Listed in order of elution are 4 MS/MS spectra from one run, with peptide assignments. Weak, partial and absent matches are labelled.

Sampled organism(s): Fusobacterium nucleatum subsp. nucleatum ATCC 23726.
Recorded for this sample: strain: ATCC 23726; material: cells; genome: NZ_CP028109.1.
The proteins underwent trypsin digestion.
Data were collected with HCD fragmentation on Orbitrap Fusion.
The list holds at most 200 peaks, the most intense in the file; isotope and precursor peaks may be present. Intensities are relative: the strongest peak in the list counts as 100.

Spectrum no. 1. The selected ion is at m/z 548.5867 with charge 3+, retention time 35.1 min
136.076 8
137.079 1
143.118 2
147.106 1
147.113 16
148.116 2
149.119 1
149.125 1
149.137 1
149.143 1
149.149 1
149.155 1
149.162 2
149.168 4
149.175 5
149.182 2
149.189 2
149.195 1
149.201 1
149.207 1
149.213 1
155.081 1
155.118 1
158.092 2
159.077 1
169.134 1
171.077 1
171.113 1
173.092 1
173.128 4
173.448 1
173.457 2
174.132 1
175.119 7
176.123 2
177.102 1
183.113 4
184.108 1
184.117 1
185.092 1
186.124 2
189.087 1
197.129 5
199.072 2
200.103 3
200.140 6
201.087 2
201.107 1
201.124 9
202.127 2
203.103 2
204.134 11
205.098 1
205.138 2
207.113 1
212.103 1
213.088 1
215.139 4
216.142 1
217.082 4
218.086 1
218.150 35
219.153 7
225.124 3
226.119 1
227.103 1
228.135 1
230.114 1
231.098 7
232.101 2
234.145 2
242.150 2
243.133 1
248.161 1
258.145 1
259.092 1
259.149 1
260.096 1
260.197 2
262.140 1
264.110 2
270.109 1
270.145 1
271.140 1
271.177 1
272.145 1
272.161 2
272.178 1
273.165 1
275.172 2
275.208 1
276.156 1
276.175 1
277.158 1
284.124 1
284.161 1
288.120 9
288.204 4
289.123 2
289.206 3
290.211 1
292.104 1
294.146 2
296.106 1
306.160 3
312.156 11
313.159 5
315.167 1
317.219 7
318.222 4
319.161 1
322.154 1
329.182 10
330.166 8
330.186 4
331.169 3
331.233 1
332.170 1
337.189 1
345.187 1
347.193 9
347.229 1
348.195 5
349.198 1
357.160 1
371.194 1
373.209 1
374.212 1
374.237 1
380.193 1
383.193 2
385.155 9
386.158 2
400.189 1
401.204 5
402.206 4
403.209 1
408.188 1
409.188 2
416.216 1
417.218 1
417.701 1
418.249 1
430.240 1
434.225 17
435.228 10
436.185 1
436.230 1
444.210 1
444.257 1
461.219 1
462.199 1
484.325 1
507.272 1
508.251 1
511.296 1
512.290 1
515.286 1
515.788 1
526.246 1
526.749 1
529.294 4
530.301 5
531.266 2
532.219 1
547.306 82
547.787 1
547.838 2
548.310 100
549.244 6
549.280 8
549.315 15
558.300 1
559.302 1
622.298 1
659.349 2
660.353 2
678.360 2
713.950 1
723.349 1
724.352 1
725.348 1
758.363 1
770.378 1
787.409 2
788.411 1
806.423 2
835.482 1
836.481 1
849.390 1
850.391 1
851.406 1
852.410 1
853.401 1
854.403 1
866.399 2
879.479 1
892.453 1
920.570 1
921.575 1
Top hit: no confident match
Neutral mass: 1642.738 Da

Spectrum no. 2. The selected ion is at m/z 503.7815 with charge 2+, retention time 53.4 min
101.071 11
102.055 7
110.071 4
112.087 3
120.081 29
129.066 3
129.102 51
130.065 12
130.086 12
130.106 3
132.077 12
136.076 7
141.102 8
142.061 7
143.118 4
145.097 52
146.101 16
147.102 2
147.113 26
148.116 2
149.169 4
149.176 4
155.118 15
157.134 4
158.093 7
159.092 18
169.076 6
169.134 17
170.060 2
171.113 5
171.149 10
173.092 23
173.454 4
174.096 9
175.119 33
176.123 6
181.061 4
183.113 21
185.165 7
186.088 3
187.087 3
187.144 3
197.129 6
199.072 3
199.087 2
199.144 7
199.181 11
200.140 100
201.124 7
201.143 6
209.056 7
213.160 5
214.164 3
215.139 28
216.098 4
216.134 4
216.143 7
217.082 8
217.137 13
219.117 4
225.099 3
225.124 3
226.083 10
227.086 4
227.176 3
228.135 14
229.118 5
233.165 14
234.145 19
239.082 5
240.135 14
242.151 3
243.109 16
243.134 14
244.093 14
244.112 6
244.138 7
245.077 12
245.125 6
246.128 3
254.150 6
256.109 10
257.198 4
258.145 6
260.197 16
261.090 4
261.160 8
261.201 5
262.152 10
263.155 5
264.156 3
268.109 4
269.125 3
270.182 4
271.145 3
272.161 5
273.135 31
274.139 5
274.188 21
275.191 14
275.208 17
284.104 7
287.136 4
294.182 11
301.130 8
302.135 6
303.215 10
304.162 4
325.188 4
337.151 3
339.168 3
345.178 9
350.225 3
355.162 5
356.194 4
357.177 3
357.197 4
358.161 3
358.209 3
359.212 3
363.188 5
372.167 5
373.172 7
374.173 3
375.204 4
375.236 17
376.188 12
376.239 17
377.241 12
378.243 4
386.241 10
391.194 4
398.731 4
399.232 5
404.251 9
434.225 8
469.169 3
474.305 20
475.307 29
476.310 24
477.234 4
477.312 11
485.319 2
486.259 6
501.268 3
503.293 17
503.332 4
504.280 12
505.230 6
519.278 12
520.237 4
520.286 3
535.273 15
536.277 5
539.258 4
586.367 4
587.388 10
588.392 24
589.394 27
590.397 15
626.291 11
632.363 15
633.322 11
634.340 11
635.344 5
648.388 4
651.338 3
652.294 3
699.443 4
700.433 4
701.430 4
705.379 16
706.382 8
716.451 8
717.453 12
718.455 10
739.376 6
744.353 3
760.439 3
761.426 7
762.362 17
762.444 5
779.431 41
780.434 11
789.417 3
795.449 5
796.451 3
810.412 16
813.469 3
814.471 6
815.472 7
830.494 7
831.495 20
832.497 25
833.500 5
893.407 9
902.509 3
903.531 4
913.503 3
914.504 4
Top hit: NIFLDEKK (0.95)
Elemental formula: C46H75N11O14 | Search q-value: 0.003 | From protein: Radical SAM protein (HMPREF0397_1247, D5RDG2) | Neutral mass: 1005.548 Da
Peaks accounted for: E immonium at 102.055, F immonium at 120.081, y1-H2O+ at 129.102, y1-NH3+ at 130.086, y1-H2O+ 13C at 130.106, y1+ at 147.113, y1+ 13C at 148.116, a2+ at 200.140, a2+ 13C at 201.143, b2+ at 228.135, y2-H2O+ at 257.198, y2+ at 275.208, int(DEK-H2O) at 355.162, int(LDE) at 358.161, int(DEK) at 373.172, int(DEK) 13C at 374.173, b3+ at 375.204, int(FLD) at 376.188, y3-H2O+ at 386.241, y3+ at 404.251, int(LDEK) at 486.259, y4-H2O+ at 501.268, int(FLDE) at 505.230, y4+ at 519.278, y4+ 13C at 520.286, y5+ at 632.363, y6-H2O+ at 761.426, y6+ at 779.431, y6+ 13C at 780.434
Probably mixed in: NWAVTAESK (2+), giving y2+ at 234.145, b2+ at 301.130, y3+ at 363.188, b3+ at 372.167, y4+ at 434.225, y5+ at 535.273, y6+ at 634.340, y7+ at 705.379

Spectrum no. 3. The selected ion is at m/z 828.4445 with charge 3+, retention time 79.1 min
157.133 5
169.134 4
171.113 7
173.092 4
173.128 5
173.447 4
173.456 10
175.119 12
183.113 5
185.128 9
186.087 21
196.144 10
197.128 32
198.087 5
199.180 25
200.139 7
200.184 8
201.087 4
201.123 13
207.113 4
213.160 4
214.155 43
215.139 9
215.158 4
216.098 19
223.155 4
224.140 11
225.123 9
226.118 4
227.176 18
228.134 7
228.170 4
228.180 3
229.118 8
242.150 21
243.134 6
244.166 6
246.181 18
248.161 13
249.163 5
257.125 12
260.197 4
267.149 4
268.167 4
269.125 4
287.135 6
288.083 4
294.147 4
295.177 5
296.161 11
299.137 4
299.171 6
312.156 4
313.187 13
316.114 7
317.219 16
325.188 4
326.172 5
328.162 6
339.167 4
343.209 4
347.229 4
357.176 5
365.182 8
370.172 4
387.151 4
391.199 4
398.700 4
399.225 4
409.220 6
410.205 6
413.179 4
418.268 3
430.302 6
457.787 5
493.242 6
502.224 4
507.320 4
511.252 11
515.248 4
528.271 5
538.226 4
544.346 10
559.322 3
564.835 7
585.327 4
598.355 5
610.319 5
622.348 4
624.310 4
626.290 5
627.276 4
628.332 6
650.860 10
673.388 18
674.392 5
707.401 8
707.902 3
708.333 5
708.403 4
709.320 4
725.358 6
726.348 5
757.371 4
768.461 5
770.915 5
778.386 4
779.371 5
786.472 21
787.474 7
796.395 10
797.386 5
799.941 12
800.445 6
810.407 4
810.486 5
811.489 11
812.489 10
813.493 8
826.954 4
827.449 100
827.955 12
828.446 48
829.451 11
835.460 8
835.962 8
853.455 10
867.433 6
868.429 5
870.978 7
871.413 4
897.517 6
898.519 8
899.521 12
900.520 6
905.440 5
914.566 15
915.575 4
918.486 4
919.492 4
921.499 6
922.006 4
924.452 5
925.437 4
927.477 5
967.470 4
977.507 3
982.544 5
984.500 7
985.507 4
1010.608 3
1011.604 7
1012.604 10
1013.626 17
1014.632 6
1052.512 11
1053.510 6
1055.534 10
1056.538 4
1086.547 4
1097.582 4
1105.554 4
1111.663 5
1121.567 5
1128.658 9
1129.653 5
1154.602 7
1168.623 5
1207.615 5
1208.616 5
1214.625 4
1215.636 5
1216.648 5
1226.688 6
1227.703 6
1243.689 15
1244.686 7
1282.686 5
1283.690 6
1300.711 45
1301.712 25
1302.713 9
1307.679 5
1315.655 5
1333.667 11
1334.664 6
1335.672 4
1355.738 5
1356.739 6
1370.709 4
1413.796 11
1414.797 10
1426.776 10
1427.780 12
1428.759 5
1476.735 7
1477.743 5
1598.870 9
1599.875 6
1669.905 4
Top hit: unknown
Neutral mass: 2482.312 Da

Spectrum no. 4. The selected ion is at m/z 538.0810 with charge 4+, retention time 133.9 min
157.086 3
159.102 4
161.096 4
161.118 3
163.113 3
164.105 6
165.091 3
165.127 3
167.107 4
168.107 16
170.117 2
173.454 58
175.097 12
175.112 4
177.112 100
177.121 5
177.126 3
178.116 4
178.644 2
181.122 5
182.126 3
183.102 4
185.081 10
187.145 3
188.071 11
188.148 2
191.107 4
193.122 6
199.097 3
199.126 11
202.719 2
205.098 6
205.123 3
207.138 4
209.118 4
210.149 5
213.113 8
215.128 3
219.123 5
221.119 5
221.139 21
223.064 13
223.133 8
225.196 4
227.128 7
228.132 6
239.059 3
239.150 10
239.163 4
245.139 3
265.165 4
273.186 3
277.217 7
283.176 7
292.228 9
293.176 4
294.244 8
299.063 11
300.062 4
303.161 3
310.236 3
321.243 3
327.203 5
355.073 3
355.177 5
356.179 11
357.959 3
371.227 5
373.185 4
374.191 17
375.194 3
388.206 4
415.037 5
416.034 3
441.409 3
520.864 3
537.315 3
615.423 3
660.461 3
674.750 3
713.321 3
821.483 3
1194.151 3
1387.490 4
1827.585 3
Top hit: no peptide assigned
Neutral mass: 2148.295 Da